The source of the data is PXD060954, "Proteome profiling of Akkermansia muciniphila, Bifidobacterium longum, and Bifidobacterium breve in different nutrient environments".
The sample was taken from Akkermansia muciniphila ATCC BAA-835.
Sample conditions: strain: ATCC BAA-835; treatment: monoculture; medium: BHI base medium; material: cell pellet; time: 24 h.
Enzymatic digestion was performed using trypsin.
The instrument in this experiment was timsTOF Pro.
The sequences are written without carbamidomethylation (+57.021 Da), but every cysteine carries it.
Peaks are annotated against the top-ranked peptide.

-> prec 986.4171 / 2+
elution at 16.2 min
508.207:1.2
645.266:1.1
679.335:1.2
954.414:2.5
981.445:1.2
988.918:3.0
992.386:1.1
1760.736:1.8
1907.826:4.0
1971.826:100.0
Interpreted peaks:
645.27	y5+
679.34	b7+
992.39	y8+
1760.74	y15+
1971.83	p+
Ranking:
1) PNAGPIEWDSEMHGM(ox)ER	70%
2) PNAGPIEWDSEM(ox)HGMER	15%
3) something else	15%
Too few site-determining ions to place the modification firmly.
From protein: Uncharacterized protein (Amuc_1409, B2UKV9) | Organism: Akkermansia muciniphila